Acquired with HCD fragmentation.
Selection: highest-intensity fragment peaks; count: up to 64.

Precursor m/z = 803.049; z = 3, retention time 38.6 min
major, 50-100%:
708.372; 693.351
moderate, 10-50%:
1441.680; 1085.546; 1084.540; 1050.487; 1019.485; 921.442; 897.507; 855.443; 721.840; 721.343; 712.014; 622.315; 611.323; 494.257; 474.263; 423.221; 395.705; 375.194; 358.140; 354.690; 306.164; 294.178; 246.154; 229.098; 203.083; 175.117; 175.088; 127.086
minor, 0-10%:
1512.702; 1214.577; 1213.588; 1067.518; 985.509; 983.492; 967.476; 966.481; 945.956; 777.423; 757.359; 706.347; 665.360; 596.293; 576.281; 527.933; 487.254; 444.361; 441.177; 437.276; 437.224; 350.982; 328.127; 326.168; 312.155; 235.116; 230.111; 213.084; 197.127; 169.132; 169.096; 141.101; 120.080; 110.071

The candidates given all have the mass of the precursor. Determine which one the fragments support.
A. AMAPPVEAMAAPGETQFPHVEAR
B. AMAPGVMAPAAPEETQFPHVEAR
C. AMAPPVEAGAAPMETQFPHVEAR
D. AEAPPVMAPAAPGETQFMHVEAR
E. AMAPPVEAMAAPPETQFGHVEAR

Pick C, AMAPPVEAGAAPMETQFPHVEAR. The b and y ions that match come to 14 for A, 14 for B, 17 for C, 6 for D and 8 for E.

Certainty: near certain
Fragment ions:
175.117: y1
246.154: y2
375.194: y3
474.263: y4
611.323: y5
306.164: y5++
708.372: y6
354.690: y6++
855.443: y7
983.492: y8
1084.540: y9
1213.588: y10
1441.680: y12
721.343: y12++
1512.702: y13
1067.518: y20++
712.014: y20+++
203.083: b2
175.088: a2
141.101: int. AP-CO
169.096: int. AP
169.132: int. PV-CO
197.127: int. PV
229.098: int. PM
230.111: int. TQ
235.116: int. PH
294.178: int. PPV
326.168: int. PVE
358.140: int. PME
423.221: int. PPVE
494.257: int. PPVEA
110.071: H immonium
120.080: F immonium
721.840: y12++ 13C
1085.546: y9 13C